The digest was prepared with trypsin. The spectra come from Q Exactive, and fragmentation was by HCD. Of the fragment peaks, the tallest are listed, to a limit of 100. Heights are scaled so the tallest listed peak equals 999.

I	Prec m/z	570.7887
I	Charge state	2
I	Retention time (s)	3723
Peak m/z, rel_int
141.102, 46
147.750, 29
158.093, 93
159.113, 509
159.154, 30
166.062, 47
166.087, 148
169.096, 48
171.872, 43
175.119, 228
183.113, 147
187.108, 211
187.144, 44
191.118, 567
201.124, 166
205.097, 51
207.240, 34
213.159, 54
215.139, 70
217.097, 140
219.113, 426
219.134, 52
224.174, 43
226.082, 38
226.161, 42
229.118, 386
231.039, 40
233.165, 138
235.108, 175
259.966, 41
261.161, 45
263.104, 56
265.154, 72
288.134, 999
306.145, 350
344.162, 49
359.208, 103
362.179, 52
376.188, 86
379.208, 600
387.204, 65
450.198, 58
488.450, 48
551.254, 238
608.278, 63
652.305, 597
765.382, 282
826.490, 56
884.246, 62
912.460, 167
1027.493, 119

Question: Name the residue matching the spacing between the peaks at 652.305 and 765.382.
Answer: A difference of 113.077 is observed; it matches leucine or isoleucine (L/I), residue mass 113.084.

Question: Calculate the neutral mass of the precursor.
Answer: Evaluating 2 × (m/z − 1.00728) gives 1139.563 Da.

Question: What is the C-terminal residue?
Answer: R, arginine.

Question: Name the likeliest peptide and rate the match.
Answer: LDFLTGDGFR
Match confidence: 99%

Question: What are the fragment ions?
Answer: y1-NH3 158.093, y1 175.119, a2 201.124, b2 229.118, y3-NH3 362.179, b3 376.188, y3 379.208, y5 551.254, y6 652.305, y7 765.382, y8 912.460, y9 1027.493

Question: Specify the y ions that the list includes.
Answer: y1, y3, y5, y6, y7, y8 and y9.

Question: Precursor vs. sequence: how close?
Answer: The error is +1.5 ppm, given a calculated m/z of 570.7878.

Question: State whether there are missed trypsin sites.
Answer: It has none.

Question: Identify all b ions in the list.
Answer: b2 and b3.